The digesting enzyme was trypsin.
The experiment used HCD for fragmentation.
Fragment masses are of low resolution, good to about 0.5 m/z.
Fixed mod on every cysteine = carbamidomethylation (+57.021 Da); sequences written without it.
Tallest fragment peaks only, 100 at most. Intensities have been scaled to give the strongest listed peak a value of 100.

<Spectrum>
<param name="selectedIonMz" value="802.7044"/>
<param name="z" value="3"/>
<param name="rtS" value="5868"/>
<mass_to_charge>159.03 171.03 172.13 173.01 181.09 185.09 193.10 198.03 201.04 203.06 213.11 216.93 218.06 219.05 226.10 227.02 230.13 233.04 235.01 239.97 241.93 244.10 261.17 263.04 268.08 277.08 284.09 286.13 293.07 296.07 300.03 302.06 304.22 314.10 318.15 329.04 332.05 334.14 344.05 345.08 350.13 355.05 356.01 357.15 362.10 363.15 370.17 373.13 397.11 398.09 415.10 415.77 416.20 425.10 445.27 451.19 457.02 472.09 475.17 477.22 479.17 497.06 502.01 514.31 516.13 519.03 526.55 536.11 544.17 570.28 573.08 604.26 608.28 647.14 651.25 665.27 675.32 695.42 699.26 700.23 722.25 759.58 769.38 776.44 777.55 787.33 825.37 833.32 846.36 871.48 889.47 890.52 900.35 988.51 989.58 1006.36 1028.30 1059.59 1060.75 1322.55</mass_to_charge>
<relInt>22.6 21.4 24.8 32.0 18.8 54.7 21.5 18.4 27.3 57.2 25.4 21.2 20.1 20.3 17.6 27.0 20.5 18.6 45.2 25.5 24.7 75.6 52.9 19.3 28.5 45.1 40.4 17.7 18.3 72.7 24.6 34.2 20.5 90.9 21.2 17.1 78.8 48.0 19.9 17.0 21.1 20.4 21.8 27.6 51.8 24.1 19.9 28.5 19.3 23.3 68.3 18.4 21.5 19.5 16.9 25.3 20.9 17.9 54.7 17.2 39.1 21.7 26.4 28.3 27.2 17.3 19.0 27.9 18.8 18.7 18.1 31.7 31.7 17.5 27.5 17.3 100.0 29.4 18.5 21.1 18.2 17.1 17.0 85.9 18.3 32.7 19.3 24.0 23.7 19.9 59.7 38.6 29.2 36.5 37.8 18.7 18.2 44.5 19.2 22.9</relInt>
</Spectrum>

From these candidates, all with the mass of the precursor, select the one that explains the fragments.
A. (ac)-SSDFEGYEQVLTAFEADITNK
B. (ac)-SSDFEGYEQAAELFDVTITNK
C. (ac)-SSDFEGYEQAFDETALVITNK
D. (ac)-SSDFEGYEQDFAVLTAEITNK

D: (ac)-SSDFEGYEQDFAVLTAEITNK.

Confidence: 0.99
Peak labels: y2 (261.17); y3 (362.10); y4 (475.17); y5 (604.26); y6 (675.32); y7 (776.44); y8 (889.47); y8++ (445.27); y9 (988.51); y10 (1059.59); b3 (332.05); b4 (479.17); b5 (608.28); b3-H2O (314.10); a4 (451.19); b6 or b11-H2O++ (665.27); y15++ or y8-H2O (871.48); y7 isotope (777.55); y8 isotope (890.52); y10 isotope (1060.75)